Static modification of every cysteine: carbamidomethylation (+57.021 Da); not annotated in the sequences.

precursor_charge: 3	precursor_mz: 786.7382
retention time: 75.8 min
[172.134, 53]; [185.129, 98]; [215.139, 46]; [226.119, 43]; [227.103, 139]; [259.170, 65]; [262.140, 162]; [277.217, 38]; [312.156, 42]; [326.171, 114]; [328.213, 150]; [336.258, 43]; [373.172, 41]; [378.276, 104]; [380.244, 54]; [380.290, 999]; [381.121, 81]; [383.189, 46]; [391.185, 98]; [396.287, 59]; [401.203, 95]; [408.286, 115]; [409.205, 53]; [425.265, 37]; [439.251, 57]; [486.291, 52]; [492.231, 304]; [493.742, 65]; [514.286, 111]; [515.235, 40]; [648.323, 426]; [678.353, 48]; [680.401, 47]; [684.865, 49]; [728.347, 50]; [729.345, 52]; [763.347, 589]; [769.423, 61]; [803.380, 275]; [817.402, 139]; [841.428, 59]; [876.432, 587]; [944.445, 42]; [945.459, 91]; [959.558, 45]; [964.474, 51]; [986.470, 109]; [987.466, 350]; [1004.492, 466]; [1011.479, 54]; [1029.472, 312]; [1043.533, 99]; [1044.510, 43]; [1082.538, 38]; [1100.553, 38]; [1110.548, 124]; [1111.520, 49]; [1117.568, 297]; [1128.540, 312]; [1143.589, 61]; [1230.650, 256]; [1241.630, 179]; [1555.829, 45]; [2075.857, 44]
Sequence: LAESLSSDPEVLLQIDGVTEDK
Reliability: 99%
Molecular formula: C101H168N24O40
Precursor error: +3.3 ppm
Protein match: RecQ-like DNA helicase BLM (BLM, P54132)
Protein's organism: Homo sapiens
Neutral mass: 2357.193 Da
Annotation: y2 262.140; y3 391.185; y4 492.231; y6 648.323; y7 763.347; y8 876.432; y9 1004.492; y10 1117.568; y11 1230.650; y14 1555.829; b2 185.129; b4 401.203; b5 514.286; b8 803.380; b10 1029.472; b11 1128.540; b12 1241.630; y3-H2O 373.172; y9-H2O 986.470; y9-NH3 987.466; y9-H2O++ 493.742; y10-NH3 1100.553; b4-H2O 383.189; a5 486.291; internal-PE 227.103; internal-PEV 326.171; internal-PEVLLQ 680.401

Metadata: Source species: Homo sapiens. Experimental condition: strain: U2OS; treatment: hydroxyurea; time: 24 h; extract: His10-SUMO-2 conjugate purification (denaturing). Protein cleavage by trypsin. The peptide ions were fragmented by HCD.